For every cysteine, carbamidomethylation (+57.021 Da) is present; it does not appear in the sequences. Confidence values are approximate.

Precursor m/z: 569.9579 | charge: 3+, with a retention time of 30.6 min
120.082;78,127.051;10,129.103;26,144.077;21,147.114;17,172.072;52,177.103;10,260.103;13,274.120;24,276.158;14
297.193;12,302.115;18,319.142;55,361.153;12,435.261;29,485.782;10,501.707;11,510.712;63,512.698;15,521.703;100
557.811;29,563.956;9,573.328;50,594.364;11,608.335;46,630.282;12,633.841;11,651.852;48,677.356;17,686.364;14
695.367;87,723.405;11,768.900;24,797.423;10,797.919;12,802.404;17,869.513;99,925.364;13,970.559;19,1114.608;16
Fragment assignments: {"147.114": "y1", "276.158": "y2", "573.328": "y5", "869.513": "y8", "435.261": "y8++", "970.559": "y9", "485.782": "y9++", "1114.608": "y11", "557.811": "y11++", "608.335": "y12++", "651.852": "y13++", "695.367": "y14++", "768.900": "y15++", "172.072": "b2", "319.142": "b3", "129.103": "y1-H2O", "686.364": "y14-H2O++", "302.115": "b3-NH3", "144.077": "a2", "563.956": "precursor-H2O+++", "297.193": "internal-PAK", "594.364": "internal-PAKPTV", "120.082": "F immonium"}
Top hit: NGFSSTGSTPAKPTVEK
Probability correct: 99%
Also possible: none found
Elemental formula: C73H118N20O27
Calculated mass: 1706.8475 Da
Error: +2.5 ppm
Backbone bonds with an ion: 10 of 16
From protein: m7GpppN-mRNA hydrolase (DCP2, Q8IU60)
Protein positions: 251-267
Protein's organism: Homo sapiens
Residues the ladder does not order: N1-G2, G7-S8, P10-K12, P13-V15

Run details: In terms of species, the sample is from Homo sapiens. Fragmentation method: HCD.